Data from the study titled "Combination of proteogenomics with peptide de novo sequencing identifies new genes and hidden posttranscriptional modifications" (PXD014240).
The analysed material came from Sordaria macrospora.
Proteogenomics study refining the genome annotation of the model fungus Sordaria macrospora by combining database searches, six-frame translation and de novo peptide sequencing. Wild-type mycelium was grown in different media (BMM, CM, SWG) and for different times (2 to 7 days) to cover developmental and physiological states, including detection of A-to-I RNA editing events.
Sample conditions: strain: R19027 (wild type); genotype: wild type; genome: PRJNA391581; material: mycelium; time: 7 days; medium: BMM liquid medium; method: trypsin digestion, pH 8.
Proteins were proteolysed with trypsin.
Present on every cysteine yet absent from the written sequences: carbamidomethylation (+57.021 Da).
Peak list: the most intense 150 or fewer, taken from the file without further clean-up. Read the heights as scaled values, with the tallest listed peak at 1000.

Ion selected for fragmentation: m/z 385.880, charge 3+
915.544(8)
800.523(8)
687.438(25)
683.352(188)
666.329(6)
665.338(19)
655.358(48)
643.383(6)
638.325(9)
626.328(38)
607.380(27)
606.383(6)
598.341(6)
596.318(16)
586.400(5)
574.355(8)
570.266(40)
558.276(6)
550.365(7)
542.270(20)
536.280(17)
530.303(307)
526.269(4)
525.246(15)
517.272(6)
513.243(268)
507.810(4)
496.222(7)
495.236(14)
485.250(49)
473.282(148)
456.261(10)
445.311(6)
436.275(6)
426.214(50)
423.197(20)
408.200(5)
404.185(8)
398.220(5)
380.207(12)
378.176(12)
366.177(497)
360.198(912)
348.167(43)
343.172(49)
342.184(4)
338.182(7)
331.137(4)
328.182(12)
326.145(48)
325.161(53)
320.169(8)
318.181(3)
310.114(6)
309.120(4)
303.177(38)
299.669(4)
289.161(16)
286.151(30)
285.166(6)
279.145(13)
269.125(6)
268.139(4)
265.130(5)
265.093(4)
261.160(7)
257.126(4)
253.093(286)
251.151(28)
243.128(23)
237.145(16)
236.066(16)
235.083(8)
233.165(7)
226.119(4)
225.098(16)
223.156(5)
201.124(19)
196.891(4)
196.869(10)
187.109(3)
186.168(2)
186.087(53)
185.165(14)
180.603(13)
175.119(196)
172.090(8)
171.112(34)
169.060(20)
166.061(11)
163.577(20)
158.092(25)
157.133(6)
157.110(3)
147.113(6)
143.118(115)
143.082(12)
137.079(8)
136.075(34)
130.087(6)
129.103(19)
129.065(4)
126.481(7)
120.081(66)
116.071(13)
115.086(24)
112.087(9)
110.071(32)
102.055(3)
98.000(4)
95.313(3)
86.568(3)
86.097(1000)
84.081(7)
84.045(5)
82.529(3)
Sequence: DHLFLGIGQR, 0.99
Modifications: none | Elemental formula: C52H82N16O14 | Calculated monoisotopic mass: 1154.6196 Da | Explained intensity: 84% | Bonds covered: 8 of 9 | Neutral mass: 1154.618 Da | Order not fixed by the main ion series: D1-H2
Peak assignments: 175.119 y1 | 303.177 y2 | 360.198 y3 | 180.603 y3^2 | 473.282 y4 | 237.145 y4^2 | 530.303 y5 | 643.383 y6 | 253.093 b2 | 366.177 b3 | 513.243 b4 | 257.126 b4^2 | 626.328 b5 | 683.352 b6 | 157.110 y1-H2O | 158.092 y1-NH3 | 285.166 y2-H2O | 286.151 y2-NH3 | 343.172 y3-NH3 | 172.090 y3-NH3^2 | 235.083 b2-H2O | 348.167 b3-H2O | 495.236 b4-H2O | 665.338 b6-H2O | 225.098 a2 | 338.182 a3 | 485.250 a4 | 655.358 a6 | 380.207 p-NH3^3 | 143.118 int(LG-CO) | 171.112 int(LG) | 186.087 int(GQ) | 223.156 int(HL-CO) | 233.165 int(LF-CO) | 251.151 int(HL) | 261.160 int(LF) | 318.181 int(FLG) | 398.220 int(HLF) | 84.045 immonium Q-NH3 | 86.097 immonium L/I | 110.071 immonium H | 112.087 immonium R-NH3 | 120.081 immonium F
Another precursor seems to contribute: AAVDILEGLKK (3+), giving 143.082 b2 | 147.113 y1 | 445.311 y4 | 574.355 y5 | 687.438 y6 | 800.523 y7 | 915.544 y8